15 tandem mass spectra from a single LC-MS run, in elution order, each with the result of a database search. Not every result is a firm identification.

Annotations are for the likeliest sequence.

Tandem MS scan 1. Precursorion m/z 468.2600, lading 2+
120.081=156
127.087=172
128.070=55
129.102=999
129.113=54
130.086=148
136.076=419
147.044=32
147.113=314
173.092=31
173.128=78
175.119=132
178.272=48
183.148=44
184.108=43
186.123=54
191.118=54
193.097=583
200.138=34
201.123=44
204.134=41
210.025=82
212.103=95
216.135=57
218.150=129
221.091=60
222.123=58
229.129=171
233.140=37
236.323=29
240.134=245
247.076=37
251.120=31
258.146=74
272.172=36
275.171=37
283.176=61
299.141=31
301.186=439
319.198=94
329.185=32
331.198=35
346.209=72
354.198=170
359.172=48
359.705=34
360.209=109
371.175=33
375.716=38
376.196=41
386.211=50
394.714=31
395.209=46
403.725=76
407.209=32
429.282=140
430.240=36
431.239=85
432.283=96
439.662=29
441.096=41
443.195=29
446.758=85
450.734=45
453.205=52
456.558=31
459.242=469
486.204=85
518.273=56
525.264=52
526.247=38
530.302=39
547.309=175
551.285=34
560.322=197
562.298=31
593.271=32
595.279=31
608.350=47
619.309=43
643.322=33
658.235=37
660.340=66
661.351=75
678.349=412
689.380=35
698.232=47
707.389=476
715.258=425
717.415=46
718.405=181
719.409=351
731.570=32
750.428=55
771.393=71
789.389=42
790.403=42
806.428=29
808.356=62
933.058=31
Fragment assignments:
129.10  y1-H2O
707.39  y6
301.19  y3
147.11  y1
560.32  y5
229.13  b2
354.20  y6^2+
120.08  imm. F
130.09  y1-NH3
429.28  y4
212.10  b2-NH3
771.39  b7-H2O
283.18  y3-H2O
186.12  y2-H2O
359.17  b3-NH3
395.21  b7^2+
204.13  y2
376.20  b3
407.21  internal KFM
Suggested sequence: [+43.0058]-GKFMKPGK, probability 0.50; else GK[+43.0058]FMKPGK, probability 0.35
The doubt is over which residue is modified.
Protein match: Large ribosomal subunit protein eL27 (Rpl27, P61358)
Protein's organism: Mus musculus

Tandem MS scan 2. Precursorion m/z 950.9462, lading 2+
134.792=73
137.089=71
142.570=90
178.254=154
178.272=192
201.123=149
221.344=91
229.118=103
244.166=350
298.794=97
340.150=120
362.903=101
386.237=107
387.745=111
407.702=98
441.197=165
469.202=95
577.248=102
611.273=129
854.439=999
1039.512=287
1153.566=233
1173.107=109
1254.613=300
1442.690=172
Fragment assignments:
854.44  y8
244.17  y2
1254.61  y12
1039.51  y10
1153.57  y11
1442.69  y14
441.20  b4-H2O
201.12  a2
340.15  b3-H2O
386.24  y4
229.12  b2
469.20  internal QPDQ
Suggested sequence: EVETSTTNGQPDQQAAPK, probability 0.90
PTMs: none
Chemical formula: C77H125N23O33
Matched intensity: 68%
Protein match: Disabled homolog 2 (Dab2, P98078)
Protein's organism: Mus musculus

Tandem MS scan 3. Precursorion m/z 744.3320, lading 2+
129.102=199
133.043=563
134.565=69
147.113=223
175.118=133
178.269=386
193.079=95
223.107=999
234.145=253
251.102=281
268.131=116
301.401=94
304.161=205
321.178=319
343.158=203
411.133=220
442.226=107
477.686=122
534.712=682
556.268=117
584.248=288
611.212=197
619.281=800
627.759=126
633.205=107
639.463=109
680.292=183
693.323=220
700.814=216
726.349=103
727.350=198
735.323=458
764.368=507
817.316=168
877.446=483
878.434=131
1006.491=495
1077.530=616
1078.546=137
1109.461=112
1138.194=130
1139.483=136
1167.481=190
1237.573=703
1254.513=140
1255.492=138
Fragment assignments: none
Suggested sequence: none found

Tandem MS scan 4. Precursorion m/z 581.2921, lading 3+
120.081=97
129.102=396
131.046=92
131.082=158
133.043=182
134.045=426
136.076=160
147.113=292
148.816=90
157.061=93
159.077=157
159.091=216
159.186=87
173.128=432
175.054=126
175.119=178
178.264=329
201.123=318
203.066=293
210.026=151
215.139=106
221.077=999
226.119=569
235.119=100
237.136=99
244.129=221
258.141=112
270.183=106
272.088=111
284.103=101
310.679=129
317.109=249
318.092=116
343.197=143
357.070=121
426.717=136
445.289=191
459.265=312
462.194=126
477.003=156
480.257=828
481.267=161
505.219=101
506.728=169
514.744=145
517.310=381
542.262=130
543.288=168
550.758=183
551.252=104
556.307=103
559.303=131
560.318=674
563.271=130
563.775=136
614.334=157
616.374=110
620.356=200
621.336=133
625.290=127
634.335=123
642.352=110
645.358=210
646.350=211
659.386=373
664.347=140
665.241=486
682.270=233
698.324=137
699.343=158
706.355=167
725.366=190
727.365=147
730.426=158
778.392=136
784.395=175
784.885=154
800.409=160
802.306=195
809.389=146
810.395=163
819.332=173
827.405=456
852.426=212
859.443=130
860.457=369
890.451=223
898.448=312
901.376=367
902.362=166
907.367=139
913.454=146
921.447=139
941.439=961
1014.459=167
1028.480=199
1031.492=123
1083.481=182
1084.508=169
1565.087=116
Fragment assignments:
560.32  y4
659.39  y5
890.45  y7
852.43  b8
445.29  y3
1083.48  b10
133.04  imm. C(cam)
175.12  y1
784.40  b14^2+
506.73  b9^2+
543.29  y4-NH3
706.36  b7-H2O
131.08  a2
730.43  y6
159.08  b2
426.72  b8^2+
559.30  y9^2+
625.29  b6
642.35  y5-NH3
Suggested sequence: SALEHSVQC[+57.0215]AVDVK[+43.0058]R, probability 0.90
PTMs: carbamidomethylation on C9 and carbamylation on K14
Chemical formula: C71H120N24O25S
Matched intensity: 18%
Protein match: Catalase (Cat, P24270)
Protein's organism: Mus musculus

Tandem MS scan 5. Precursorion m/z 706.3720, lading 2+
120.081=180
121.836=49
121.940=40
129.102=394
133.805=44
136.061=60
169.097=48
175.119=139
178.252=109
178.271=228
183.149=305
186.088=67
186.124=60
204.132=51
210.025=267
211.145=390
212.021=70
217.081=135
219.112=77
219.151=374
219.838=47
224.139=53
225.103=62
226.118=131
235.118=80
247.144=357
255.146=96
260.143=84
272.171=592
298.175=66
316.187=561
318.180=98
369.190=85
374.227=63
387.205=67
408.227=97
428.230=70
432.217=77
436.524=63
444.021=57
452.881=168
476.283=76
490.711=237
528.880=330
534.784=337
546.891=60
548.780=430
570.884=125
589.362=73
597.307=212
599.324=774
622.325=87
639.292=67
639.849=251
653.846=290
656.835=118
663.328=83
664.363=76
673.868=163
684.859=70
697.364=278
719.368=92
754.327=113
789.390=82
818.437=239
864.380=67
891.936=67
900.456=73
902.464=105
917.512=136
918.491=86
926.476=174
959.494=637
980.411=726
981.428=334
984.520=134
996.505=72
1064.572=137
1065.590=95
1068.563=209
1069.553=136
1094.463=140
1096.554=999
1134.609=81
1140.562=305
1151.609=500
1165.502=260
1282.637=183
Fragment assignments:
1151.61  y10
697.36  precursor-NH3^2+
818.44  y7
1282.64  y11
120.08  imm. F
175.12  y1
1064.57  y9
917.51  y8
260.14  b2
476.28  y4
589.36  y5
Suggested sequence: KMSFVNDLTVTR selected as M+1, probability 0.90
PTMs: none
Chemical formula: C61H103N17O19S
Matched intensity: 12%
Protein match: Adipocyte plasma membrane-associated protein (Apmap, Q9D7N9)
Protein's organism: Mus musculus

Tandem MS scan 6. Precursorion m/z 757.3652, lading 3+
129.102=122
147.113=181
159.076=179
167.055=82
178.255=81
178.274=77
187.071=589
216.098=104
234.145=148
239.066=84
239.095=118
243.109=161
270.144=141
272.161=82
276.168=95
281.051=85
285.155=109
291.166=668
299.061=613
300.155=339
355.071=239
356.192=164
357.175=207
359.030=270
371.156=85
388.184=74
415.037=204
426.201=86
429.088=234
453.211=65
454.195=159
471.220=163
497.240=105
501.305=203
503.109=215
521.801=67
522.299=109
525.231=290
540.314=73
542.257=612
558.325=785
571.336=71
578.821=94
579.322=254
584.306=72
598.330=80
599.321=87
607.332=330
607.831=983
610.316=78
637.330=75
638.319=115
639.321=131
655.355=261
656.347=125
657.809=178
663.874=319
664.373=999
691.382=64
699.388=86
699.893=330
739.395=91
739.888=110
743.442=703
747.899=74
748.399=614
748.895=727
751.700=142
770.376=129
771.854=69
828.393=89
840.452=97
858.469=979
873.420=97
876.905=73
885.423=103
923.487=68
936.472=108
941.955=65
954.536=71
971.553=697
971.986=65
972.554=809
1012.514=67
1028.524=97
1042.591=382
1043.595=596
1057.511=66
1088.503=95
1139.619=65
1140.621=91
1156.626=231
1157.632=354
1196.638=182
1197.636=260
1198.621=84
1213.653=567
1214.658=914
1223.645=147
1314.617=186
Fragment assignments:
655.36  y5
1314.62  y11
657.81  y11^2+
751.70  precursor-NH3^3+
638.32  y5-NH3
216.10  b2
885.42  y15^2+
873.42  y7
276.17  y2
1088.50  y9
828.39  y14^2+
371.16  b4-NH3
388.18  b4
876.91  b16^2+
771.85  y13^2+
941.96  y16^2+
Suggested sequence: QSTAINLNNPESQSMHLETR, probability 0.90
PTMs: none
Chemical formula: C92H152N30O35S
Matched intensity: 8%
Protein match: Eukaryotic translation initiation factor 3 subunit A (Eif3a, P23116)
Protein's organism: Mus musculus

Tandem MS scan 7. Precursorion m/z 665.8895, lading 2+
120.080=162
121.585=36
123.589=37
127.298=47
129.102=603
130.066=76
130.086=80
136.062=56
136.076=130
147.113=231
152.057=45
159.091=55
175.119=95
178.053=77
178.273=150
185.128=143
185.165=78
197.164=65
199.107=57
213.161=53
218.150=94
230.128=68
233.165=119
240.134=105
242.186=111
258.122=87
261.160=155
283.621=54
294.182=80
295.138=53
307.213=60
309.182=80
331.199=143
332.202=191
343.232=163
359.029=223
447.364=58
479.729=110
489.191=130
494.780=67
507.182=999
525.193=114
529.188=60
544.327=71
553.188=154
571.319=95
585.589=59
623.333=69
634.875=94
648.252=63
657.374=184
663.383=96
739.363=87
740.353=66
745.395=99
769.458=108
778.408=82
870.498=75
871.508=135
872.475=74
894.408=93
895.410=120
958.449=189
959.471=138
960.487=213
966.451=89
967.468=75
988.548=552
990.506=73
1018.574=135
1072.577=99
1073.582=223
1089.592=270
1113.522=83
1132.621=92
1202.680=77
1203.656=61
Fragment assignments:
129.10  y1-H2O
988.55  y8
1089.59  y9
147.11  y1
657.37  precursor-NH3^2+
343.23  b3
120.08  imm. F
242.19  b2
1072.58  y9-NH3
663.38  y5
778.41  y6
130.09  y1-NH3
294.18  y2
1202.68  y10
494.78  y8^2+
Suggested sequence: KLTPLDQQLFK, probability 0.99
PTMs: none
Chemical formula: C62H103N15O17
Matched intensity: 29%
Protein match: Glycine N-acyltransferase-like protein Keg1 (Keg1, Q9DCY0)
Protein's organism: Mus musculus

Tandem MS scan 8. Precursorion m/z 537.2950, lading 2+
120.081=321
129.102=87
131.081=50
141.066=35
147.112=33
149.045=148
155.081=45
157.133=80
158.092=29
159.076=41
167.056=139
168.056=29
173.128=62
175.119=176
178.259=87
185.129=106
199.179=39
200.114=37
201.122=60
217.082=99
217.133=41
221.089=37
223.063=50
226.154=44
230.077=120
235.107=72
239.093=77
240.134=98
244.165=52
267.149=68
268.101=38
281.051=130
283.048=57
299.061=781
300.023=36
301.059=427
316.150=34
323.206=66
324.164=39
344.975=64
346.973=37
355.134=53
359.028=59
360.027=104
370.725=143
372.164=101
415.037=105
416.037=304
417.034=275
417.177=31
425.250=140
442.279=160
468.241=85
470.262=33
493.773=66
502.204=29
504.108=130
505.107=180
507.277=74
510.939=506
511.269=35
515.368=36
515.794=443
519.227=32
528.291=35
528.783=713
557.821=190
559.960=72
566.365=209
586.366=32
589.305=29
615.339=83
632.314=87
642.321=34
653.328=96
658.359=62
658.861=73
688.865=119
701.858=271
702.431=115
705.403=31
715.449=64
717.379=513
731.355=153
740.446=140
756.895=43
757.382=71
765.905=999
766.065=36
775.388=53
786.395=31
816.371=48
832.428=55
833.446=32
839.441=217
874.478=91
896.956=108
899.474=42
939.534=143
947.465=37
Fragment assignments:
528.78  precursor-NH3^2+
120.08  imm. F
175.12  y1
442.28  y4
425.25  y4-NH3
702.43  y6
372.16  b3
874.48  y8
632.31  b5
355.13  b3-NH3
899.47  b8
200.11  b1
528.29  precursor-H2O^2+
519.23  b4
786.40  b7
502.20  b4-NH3
158.09  y1-NH3
Suggested sequence: [+43.0058]-RGDFIPGLR, probability 0.40; else another sequence or form, probability 0.60

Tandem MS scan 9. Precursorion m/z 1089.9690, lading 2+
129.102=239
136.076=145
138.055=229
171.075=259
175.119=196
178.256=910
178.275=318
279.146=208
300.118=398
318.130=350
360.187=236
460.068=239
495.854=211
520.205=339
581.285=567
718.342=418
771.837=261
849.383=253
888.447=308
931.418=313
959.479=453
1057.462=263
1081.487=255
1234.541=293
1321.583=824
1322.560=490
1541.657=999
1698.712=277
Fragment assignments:
1541.66  y13
1321.58  y11
581.29  y4
959.48  y8
718.34  y5
300.12  b3-H2O
318.13  b3
520.21  b5-H2O
888.45  y7
1234.54  y10
171.08  b2-H2O
849.38  y15^2+
175.12  y1
136.08  imm. Y
Suggested sequence: STEYGVGYSC[+57.0215]DAGLHGWYR selected as M+1, probability 0.99
PTMs: carbamidomethylation on C10
Chemical formula: C96H132N26O31S
Matched intensity: 57%

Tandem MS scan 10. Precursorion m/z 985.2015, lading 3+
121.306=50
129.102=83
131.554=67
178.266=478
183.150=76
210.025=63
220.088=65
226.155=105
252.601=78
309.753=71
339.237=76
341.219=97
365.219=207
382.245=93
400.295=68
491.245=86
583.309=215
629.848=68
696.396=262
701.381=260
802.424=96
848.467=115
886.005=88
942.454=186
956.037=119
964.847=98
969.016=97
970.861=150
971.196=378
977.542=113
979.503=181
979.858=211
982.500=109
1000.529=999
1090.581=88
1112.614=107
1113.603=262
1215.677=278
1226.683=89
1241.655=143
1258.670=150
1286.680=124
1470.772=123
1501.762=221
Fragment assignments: none
Suggested sequence: no confident match

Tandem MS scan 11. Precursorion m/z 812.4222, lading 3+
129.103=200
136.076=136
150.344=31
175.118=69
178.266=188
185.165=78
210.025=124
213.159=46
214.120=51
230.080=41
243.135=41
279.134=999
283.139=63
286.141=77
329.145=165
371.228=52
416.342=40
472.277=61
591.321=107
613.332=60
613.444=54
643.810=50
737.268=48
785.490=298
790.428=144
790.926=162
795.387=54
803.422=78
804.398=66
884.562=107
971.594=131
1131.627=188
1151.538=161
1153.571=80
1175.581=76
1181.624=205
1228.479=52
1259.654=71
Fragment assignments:
785.49  y7
1131.63  y10
136.08  imm. Y
971.59  y9
884.56  y8
1153.57  y20^2+
286.14  internal GDI
1175.58  b10
1259.65  y11
175.12  y1
613.44  y5
643.81  b11-NH3^2+
Suggested sequence: KTYFAHDALQQC[+57.0215]SVGDIVLLR selected as M+1, probability 0.90
PTMs: carbamidomethylation on C12
Chemical formula: C108H172N30O32S
Matched intensity: 29%
Protein match: Small ribosomal subunit protein uS17m (Mrps17, Q9CQE3)
Protein's organism: Mus musculus

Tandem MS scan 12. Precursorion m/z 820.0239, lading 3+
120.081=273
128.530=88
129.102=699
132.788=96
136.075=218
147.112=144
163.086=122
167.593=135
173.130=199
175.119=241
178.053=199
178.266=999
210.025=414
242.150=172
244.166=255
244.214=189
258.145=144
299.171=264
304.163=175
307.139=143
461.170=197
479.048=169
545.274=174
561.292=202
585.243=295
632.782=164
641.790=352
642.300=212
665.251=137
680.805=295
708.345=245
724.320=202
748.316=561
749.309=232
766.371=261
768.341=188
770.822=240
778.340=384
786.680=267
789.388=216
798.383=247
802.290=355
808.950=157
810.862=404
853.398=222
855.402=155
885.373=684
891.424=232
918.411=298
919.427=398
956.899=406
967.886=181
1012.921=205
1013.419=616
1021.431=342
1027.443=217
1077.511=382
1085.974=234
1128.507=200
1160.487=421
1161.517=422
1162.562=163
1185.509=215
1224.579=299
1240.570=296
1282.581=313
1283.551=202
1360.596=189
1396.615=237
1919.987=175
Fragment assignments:
129.10  a2
885.37  y6
1013.42  y7
748.32  y5
1160.49  y8
956.90  y14^2+
810.86  y12^2+
778.34  b13-NH3^2+
1021.43  y15^2+
680.81  y10^2+
585.24  y4
120.08  imm. F
708.35  b6
175.12  y1
136.08  imm. Y
1012.92  y15-NH3^2+
1360.60  y10
545.27  b5
855.40  b14^2+
Suggested sequence: VGMKEYEMESLFQHYC[+57.0215]YSR selected as M+1, probability 0.99
PTMs: carbamidomethylation on C16
Chemical formula: C108H157N27O33S3
Matched intensity: 36%
Protein match: Xaa-Pro dipeptidase (Pepd, Q11136)
Protein's organism: Mus musculus

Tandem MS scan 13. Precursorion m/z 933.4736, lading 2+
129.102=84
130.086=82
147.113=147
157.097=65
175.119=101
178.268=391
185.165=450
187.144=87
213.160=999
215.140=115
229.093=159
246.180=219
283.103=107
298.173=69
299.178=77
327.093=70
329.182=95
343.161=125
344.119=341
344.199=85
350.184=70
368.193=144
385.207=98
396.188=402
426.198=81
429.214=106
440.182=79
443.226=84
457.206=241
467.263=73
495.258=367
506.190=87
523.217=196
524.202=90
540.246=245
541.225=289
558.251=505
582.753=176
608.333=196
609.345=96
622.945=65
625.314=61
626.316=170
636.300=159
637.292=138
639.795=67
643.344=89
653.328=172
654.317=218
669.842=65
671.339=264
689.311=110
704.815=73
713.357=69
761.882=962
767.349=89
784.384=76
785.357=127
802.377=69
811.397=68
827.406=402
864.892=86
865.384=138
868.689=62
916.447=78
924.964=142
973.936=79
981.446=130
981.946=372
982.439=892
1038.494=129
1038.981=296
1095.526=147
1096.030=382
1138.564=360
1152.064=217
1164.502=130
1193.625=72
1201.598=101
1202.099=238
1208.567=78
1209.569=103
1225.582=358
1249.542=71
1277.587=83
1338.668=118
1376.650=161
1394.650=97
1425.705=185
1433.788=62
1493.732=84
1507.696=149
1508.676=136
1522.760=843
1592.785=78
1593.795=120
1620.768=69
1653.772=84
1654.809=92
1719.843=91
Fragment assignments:
213.16  b2
761.88  y14^2+
1522.76  y14
185.17  a2
827.41  y15^2+
1138.56  y10
1225.58  y11
246.18  y2
1425.71  y13
1507.70  b14
147.11  y1
924.96  precursor-NH3^2+
1593.80  a15 13C
1338.67  y12
429.21  internal LMPS
1209.57  b11 13C
385.21  internal PSLS
1719.84  b16
344.20  b3
129.10  y1-H2O
1653.77  y15
130.09  y1-NH3
1592.79  a15
1208.57  b11
1620.77  b15
713.36  y13^2+
669.84  y12^2+
Suggested sequence: VLMPSLSPTMEQGNIVK and a sodium ion in place of a proton (+21.982 Da), position not fixed by the fragments, probability 0.90
Protein match: Pyruvate dehydrogenase protein X component, mitochondrial (Pdhx, Q8BKZ9)
Protein's organism: Mus musculus

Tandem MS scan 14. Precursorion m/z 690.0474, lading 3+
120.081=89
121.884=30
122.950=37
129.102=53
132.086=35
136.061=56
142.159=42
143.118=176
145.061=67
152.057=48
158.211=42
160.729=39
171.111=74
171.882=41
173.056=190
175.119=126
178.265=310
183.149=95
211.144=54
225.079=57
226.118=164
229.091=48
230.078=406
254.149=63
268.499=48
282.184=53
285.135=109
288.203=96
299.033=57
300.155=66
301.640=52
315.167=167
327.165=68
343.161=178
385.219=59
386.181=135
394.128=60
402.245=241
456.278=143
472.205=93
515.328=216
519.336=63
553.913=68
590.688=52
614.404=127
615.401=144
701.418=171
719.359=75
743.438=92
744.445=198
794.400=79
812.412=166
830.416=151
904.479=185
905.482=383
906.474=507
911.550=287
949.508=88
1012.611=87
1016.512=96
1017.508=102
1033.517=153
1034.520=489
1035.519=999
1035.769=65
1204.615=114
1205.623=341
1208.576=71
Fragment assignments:
911.55  y9
701.42  y7
812.41  b7-H2O
830.42  b7
456.28  y9^2+
386.18  b3
285.14  b2
120.08  imm. F
1012.61  y10
129.10  y1-H2O
Suggested sequence: FHTPISFPQTPLAALAVEK selected as M+1, probability 0.85; else another sequence or form, probability 0.15
PTMs: none
Chemical formula: C98H151N23O26
Matched intensity: 15%
Protein match: Novel Thioesterase superfamily domain and Saposin A-type domain containing protein (0610012H03Rik) (Them7, Q9DCP4)
Protein's organism: Mus musculus

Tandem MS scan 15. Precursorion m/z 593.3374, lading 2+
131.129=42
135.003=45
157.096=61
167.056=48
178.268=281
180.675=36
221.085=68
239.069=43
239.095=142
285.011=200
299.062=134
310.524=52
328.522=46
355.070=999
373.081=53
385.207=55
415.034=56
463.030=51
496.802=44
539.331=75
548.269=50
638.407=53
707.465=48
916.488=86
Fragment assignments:
916.49  y8
539.33  y5
157.10  b1
385.21  b3
638.41  y6
548.27  b4
Suggested sequence: [+43.0058]-LLDYVPIGPR, probability 0.40; else another sequence or form, probability 0.60

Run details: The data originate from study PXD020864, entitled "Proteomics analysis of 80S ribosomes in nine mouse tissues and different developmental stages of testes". Taxonomy: Mus musculus. The proteins underwent trypsin digestion. Setup: Orbitrap Fusion Lumos, HCD.